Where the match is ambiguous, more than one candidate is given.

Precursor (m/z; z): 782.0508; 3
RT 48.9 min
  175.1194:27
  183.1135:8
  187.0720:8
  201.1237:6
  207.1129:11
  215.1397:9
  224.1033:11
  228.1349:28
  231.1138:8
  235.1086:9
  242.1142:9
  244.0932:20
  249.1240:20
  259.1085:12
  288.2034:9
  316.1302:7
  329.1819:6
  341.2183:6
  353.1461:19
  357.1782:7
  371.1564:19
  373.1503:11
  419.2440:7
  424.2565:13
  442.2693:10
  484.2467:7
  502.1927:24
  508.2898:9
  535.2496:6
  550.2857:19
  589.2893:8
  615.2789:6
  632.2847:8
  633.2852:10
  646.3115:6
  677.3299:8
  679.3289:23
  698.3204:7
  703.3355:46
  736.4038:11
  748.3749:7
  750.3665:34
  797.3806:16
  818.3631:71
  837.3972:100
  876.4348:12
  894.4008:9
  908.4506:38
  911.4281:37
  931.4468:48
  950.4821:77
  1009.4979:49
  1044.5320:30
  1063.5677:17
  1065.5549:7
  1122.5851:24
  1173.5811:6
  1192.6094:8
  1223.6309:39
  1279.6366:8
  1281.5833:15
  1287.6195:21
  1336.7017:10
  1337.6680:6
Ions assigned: 175.1194 y1 +R, 288.2034 y2 +L, 419.2440 y3 +M, 550.2857 y4 +M, 679.3289 y5 +E, 750.3665 y6 +A, 837.3972 y7 +S, 950.4821 y8 +L, 1063.5677 y9 +I, 1192.6094 y10 +E, 1279.6366 y11 +S, 235.1086 b2 +YA, 535.2496 b5 +GKD, 698.3204 b6 +Y, 797.3806 b7 +V, 911.4281 b8 +N, 1281.5833 b12, 894.4008 b8-NH3, 632.2847 b12-H2O^2, 207.1129 a2, 224.1033 internal PGS-H2O, 242.1142 internal PGS, 371.1564 internal PGSE
Assignment: YAGKDYVNPGSEILSAEMMLR, high, 99%
PTMs: none
Elemental formula: C102H162N26O33S2
Calculated monoisotopic mass: 2343.1239 Da
Precursor mass error: +2.8 ppm
Matched intensity: 41%
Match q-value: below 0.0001
Observed mass: 2343.131 Da
Stretches of unproven order: Y1-A2, G3-D5, P9-G10
Probably co-isolated: EFGGELIDGGPWMR, charge 2, m/z 782.37; its peaks: 589.2893 y4, 633.2852 b6, 646.3115 y5, 703.3355 y6, 818.3631 y7, 931.4468 y8, 1044.5320 y9, 1173.5811 y10, 1287.6195 y12

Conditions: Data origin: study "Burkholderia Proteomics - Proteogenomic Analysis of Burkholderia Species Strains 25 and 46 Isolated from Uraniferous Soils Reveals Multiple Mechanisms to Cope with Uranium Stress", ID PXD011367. Species: Burkholderia sp. H5.7(2011). Conditions of this sample: strain: SRS-46; genome: SAMN08567954; material: cells; treatment: untreated (no uranium); dose: 0 µM uranium; time: 1 day; medium: 4 M medium with 0.04% yeast extract. The proteins were cleaved with trypsin. For these measurements the instrument was Q Exactive.